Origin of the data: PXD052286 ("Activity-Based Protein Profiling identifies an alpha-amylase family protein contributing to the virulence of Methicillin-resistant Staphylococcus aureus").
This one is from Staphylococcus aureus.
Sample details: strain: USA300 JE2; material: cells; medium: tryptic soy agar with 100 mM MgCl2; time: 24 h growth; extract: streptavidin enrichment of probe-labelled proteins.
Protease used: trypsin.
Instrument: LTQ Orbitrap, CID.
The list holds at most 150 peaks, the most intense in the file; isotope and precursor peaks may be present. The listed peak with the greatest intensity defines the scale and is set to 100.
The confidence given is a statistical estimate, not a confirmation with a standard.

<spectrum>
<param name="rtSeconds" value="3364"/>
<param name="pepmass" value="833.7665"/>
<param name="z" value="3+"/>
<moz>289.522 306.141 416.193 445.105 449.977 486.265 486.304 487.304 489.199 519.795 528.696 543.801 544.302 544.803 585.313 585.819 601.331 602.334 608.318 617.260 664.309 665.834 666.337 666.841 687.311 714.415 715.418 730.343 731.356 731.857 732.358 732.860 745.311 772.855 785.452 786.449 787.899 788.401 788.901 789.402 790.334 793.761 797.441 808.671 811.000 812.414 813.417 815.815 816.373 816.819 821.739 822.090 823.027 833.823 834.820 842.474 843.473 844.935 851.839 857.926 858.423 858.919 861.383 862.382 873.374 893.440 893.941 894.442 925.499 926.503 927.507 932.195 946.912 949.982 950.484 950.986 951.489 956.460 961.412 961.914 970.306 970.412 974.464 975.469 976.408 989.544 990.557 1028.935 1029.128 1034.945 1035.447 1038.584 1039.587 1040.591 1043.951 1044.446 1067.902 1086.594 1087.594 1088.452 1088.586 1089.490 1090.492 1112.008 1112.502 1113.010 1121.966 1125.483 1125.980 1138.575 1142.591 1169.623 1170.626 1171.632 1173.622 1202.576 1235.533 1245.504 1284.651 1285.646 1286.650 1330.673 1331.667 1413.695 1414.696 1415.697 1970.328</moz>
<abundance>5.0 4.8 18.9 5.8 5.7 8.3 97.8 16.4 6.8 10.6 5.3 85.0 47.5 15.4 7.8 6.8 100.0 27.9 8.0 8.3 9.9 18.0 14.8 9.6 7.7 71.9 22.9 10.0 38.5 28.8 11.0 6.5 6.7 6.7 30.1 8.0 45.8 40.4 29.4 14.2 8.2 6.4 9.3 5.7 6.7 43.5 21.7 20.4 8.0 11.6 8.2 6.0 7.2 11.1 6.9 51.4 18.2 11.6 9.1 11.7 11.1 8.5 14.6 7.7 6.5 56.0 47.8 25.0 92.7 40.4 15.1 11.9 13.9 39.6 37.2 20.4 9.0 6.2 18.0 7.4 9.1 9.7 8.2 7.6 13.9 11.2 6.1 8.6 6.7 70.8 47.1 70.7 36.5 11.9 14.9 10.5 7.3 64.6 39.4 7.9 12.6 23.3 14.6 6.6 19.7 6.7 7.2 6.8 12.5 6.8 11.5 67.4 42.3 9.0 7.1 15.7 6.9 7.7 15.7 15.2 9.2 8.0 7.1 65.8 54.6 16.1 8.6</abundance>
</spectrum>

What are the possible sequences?
ALAAEQDIILMDEPFGALDPITR
Confidence: 99%
Other contenders: -

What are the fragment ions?
y5 = 601.331 | y4 = 486.304 | b9 = 925.499 | y10++ = 543.801 | y6 = 714.415 | b10 = 1038.584 | b11 = 1169.623 | b13 = 1413.695 | y10 = 1086.594 | b13 isotope = 1414.696 | y8 = 842.474 | y10++ isotope = 544.302 | y14++ = 787.899 | b8 = 812.414 | b11 isotope = 1170.626 | b9 isotope = 926.503 | y14++ isotope = 788.401 | y17-NH3++ = 949.982 | y10 isotope = 1087.594 | y13++ = 731.356 | y17-NH3++ isotope = 950.484 | b10 isotope = 1039.587 | y7 = 785.452 | y14++ 2nd isotope = 788.901 | y13++ isotope = 731.857 | y5 isotope = 602.334 | y6 isotope = 715.418 | b8 isotope = 813.417 | y17-NH3++ 2nd isotope = 950.986 | y8 isotope = 843.473 | y12++ = 665.834 | y4 isotope = 487.304 | b13 2nd isotope = 1415.697 | b12 = 1284.651 | y10++ 2nd isotope = 544.803 | b12 isotope = 1285.646 | b9 2nd isotope = 927.507 | y12++ isotope = 666.337 | y14++ 3rd isotope = 789.402 | b10 2nd isotope = 1040.591 | y9 = 989.544 | y13++ 2nd isotope = 732.358 | y12++ 2nd isotope = 666.841 | b12 2nd isotope = 1286.650 | b11 2nd isotope = 1171.632 | y17-NH3++ 3rd isotope = 951.489 | y9-H2O++ = 486.265 | y11++ = 608.318 | y12 = 1330.673 | y7 isotope = 786.449 | y12 isotope = 1331.667 | LMDE internal = 489.199 | y13++ 3rd isotope = 732.860

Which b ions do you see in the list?
b8, b9, b10, b11, b12 and b13.

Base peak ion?
The annotation at m/z 601.331 is y5, which stands for the last 5 residues (DPITR), charge 1+.

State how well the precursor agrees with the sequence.
The calculated m/z comes out at 833.7648, for an error of +2.0 ppm.